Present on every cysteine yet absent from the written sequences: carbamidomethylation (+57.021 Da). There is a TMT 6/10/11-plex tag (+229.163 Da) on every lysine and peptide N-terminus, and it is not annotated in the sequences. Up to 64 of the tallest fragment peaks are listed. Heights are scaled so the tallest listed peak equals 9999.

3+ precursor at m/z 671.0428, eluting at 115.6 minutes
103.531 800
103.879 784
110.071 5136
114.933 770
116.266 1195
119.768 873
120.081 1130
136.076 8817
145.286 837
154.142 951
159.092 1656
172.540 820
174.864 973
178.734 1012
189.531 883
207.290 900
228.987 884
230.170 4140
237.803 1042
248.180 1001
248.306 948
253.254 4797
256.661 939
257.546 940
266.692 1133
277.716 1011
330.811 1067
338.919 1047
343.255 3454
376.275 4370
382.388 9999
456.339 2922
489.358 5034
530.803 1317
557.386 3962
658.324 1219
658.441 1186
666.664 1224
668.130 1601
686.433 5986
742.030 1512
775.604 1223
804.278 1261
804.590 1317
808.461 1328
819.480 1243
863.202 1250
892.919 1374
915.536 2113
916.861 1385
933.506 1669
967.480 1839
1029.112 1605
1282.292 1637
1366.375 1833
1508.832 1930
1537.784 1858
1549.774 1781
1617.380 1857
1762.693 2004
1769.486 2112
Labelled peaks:
y1+ 376.275
y2+ 489.358
y5+ 819.480
b1+ 343.255
b2+ 456.339
b3+ 557.386
b4+ 686.433
b6+ 915.536
y11-H2O+ 1537.784
immonium Y 136.076
tag ion 230.170
ID: LITETQYNDNTLK (prob. 99%)
Modifications: only the fixed ones | Matched intensity: 36% | Backbone bonds with an ion: 8 of 12 | Protein: Uncharacterized protein (MGAL_10B007857, A0A8B6DKJ4) | Residues: 301-313 | Species: Mytilus galloprovincialis | Observed mass: 2010.107 Da | Order not fixed by the main ion series: T5-Q6, Y7-N8, D9-T11

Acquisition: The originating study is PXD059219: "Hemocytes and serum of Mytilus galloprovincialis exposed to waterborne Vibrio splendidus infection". Material from Mytilus galloprovincialis was analysed. The peptides come from proteins digested with trypsin. What were the spectra measured on? LTQ Orbitrap Elite.